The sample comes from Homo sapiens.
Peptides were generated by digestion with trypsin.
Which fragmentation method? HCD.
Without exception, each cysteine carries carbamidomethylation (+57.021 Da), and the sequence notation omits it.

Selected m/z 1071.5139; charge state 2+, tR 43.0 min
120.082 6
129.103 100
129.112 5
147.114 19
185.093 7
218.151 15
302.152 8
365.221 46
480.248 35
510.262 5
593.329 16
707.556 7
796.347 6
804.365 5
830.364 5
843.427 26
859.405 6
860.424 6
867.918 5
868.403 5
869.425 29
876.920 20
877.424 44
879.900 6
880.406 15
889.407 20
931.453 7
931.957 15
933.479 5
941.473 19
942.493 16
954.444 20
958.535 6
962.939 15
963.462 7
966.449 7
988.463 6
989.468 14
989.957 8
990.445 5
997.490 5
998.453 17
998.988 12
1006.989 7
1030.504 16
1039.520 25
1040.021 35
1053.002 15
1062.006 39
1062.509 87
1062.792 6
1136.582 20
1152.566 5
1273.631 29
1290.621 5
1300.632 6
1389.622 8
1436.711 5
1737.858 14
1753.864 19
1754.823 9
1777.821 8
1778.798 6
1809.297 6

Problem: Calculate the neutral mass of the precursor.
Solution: Subtract 1.00728 from the m/z and multiply the result by 2: 2141.013 Da.

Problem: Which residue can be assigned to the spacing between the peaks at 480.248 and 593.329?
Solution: The spacing of 113.081 matches leucine or isoleucine (L/I), whose residue mass is 113.084.

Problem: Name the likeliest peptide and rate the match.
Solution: {"EM[Oxidation]KPGFYHGHVSYLDFAK": "99%"}

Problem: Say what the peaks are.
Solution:
  120.082 immonium F
  129.103 y1-H2O
  147.114 y1
  218.151 y2
  302.152 internal PGF
  365.221 y3
  480.248 y4
  593.329 y5
  843.427 y7
  860.424 y15-H2O^2+
  869.425 y15^2+
  880.406 b15-H2O^2+
  889.407 b15^2+
  933.479 y16^2+
  942.493 y8
  954.444 b16-NH3^2+
  962.939 b16^2+
  989.468 b17-H2O^2+
  989.957 b17-NH3^2+
  998.453 b17^2+
  1006.989 y17^2+
  1039.520 precursor-CH4SO^2+
  1040.021 precursor-CH4SO^2+ 13C
  1062.509 precursor-H2O^2+
  1136.582 y10
  1273.631 y11
  1436.711 y12
  1737.858 y15
  1777.821 b15

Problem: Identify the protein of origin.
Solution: Heparan sulfate 2-O-sulfotransferase 1 (HS2ST1, Q7LGA3), residues 133 to 150.

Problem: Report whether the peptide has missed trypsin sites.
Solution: Missed sites: 0.